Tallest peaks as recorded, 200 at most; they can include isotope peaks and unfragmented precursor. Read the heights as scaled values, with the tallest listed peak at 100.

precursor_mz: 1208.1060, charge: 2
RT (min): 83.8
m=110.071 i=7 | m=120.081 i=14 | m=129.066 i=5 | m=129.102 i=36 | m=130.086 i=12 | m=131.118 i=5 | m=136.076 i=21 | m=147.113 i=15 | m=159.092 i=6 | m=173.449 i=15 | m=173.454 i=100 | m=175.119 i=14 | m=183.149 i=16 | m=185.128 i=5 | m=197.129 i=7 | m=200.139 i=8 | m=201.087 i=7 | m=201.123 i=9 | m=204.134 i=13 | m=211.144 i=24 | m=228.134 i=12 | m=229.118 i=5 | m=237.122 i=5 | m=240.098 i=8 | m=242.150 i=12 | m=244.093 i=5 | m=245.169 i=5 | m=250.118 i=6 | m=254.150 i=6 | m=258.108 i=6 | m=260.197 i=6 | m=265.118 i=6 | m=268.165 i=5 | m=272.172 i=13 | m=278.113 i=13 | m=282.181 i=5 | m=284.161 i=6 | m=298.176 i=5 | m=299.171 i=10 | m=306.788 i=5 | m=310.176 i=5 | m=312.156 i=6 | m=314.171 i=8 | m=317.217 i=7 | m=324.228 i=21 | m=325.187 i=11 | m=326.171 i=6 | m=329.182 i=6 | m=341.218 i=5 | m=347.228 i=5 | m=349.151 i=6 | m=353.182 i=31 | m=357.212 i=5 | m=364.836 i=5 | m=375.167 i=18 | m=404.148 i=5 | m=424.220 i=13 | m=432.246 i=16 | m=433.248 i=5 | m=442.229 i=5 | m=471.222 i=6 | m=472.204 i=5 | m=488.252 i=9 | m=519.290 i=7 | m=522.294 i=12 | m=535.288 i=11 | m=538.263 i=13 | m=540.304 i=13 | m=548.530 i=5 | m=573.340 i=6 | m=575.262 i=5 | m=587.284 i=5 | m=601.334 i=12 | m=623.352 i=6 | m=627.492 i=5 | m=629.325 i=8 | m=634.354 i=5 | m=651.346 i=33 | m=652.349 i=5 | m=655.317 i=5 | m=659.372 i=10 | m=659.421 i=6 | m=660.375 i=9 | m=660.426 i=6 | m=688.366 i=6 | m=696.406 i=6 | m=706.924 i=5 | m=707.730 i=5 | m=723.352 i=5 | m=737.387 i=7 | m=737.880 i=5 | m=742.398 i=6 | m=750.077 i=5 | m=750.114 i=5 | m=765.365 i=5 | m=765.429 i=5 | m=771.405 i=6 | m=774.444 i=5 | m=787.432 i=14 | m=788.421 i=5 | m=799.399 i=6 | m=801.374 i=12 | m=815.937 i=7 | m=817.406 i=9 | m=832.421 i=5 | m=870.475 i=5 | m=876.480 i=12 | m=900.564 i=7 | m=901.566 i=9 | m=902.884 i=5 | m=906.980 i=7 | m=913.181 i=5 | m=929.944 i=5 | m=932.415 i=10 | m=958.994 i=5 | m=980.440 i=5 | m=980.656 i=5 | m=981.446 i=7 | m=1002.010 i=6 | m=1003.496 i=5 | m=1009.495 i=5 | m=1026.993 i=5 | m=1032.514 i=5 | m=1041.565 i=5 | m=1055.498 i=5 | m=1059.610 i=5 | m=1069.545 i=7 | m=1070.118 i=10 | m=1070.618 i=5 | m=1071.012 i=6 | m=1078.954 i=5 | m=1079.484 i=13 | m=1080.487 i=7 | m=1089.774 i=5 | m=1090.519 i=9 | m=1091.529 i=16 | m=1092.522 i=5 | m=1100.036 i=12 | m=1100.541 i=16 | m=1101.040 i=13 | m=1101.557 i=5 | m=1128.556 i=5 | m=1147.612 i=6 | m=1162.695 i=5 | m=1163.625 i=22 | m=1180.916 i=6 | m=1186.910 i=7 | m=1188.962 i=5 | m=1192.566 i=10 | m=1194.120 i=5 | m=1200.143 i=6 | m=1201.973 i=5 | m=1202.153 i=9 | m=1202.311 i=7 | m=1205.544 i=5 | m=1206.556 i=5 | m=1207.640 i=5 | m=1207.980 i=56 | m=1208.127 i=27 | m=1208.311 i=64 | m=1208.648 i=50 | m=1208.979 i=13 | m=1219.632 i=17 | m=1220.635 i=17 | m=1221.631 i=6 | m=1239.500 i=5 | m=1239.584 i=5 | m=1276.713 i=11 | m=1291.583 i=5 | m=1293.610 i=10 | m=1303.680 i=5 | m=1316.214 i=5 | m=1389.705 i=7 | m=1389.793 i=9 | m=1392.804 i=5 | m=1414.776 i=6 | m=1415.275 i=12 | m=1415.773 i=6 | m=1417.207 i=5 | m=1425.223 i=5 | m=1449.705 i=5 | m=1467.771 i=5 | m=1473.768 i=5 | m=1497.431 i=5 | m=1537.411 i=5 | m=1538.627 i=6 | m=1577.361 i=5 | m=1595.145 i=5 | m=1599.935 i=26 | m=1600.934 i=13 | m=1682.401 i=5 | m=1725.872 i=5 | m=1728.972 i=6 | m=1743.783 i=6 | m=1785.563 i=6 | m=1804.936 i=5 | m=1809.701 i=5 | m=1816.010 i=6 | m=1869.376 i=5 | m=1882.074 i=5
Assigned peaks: 147.113 -> y1 | 204.134 -> y2 | 317.217 -> y3 | 432.246 -> y4 | 659.372 -> y6 | 787.432 -> y7 | 1147.612 -> y10 | 240.098 -> b2 | 353.182 -> b3 | 424.220 -> b4 | 538.263 -> b5 | 651.346 -> b6 | 129.102 -> y1-H2O | 130.086 -> y1-NH3 | 325.187 -> a3 | 623.352 -> a6 | 120.081 -> imm F | 433.248 -> y4 iso1 | 652.349 -> b6 iso1
Leading candidate: [Gln->pyro-Glu]-QQIANIQNNNFNFVQNIDLGK (99%)
Elemental formula: C106H163N31O34
Bonds covered: 12 of 20
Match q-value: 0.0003
Taxon: Sulfurospirillum multivorans
Measured neutral mass: 2414.197 Da

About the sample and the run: The study covers Sulfurospirillum multivorans and Sulfurospirillum cavolei NBRC 109482. Experimental condition: material: cells; extract: crude extract, short SDS gel cleanup. Proteins were proteolysed with trypsin. Instrument and fragmentation method: Orbitrap Fusion, HCD.